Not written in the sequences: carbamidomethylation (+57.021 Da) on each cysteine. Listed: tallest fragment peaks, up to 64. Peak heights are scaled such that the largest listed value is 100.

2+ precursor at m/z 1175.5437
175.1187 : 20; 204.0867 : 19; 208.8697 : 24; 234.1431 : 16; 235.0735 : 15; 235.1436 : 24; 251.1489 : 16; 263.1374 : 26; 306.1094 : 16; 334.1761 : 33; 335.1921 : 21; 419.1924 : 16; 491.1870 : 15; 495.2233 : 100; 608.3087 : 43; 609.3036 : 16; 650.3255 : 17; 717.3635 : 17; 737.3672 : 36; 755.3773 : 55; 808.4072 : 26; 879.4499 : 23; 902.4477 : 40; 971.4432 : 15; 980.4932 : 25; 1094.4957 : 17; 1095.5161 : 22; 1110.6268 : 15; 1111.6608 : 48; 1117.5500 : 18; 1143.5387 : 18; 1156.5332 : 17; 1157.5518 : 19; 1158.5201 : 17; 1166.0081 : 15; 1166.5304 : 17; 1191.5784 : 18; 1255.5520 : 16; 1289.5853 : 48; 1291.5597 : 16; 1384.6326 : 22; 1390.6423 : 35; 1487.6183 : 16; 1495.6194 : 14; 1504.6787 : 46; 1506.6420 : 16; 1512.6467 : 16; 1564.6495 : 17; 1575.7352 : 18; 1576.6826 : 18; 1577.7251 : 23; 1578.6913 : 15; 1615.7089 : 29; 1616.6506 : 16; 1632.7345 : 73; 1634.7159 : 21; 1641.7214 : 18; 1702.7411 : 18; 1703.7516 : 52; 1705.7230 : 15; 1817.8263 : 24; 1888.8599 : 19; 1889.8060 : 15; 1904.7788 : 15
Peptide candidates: {"YVALDFEQEM(+15.99)QTAASSSSLEK": "99%"}
Modifications: oxidation on M10
Elemental formula: C100H156N24O39S
Calculated monoisotopic mass: 2349.0682 Da
Cleavages seen: 10 of 20
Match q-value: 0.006
Neutral mass: 2349.073 Da
Annotated peaks: 235.14 is a2; 263.14 is b2; 334.18 is b3; 650.33 is y6; 737.37 is y7; 808.41 is y8; 879.45 is y9; 980.49 is y10; 1095.52 is b9; 1143.54 is p-CH4SO++; 1166.53 is p-H2O++; 1384.63 is y13; 1577.73 is y15-CH4SO; 1641.72 is y15

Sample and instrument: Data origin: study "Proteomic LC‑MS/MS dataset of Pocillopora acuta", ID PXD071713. Origin (species): Pocillopora acuta. The proteins were cleaved with trypsin. The instrument was Q Exactive HF, and the fragmentation method was HCD.